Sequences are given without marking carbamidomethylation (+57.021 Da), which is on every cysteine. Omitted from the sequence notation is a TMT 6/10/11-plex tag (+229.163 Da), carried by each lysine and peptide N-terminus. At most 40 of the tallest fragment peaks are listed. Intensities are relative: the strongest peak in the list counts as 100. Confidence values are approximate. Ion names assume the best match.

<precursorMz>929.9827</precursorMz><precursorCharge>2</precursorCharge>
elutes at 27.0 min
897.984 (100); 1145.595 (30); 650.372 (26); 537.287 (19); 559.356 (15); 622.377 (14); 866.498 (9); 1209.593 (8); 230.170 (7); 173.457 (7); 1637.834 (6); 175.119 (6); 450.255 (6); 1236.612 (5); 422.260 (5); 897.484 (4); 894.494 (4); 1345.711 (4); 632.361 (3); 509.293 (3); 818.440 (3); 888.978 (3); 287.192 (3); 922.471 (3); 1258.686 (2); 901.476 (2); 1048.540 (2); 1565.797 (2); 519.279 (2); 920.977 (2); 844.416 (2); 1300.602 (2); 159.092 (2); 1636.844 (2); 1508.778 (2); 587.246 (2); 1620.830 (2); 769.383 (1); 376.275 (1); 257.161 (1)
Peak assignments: 175.119: y1 | 230.170: whole tag | 257.161: y2-NH3 | 287.192: b1 | 422.260: a2 | 450.255: b2 | 509.293: a3 | 519.279: b3-H2O | 537.287: b3 | 559.356: y5 | 622.377: a4 | 632.361: b4-H2O | 650.372: b4 | 818.440: y8 | 866.498: a6 | 894.494: b6 | 897.984: prec-CH4SO++ | 901.476: y9-CH4SO | 920.977: prec-H2O++ | 1048.540: y10-CH4SO | 1145.595: y11-CH4SO | 1209.593: y11 | 1236.612: b10-CH4SO | 1258.686: y12-CH4SO | 1300.602: b10 | 1345.711: y13-CH4SO | 1508.778: y14-CH4SO
Hits:
  GYSIPFM(ox)GSDVSVVR: very strong, 99%
PTMs: oxidation on M7; Chemical formula: C80[13C]4H132N19[15N]O25S; Bond coverage: 8 of 14; Protein's organism: Homo sapiens; Observed mass: 1857.951 Da

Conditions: Species sampled: Homo sapiens. Experimental condition: material: sperm from semen; clinical group: normal. Protein digestion was performed with trypsin. Which instrument and fragmentation? Orbitrap Fusion and HCD.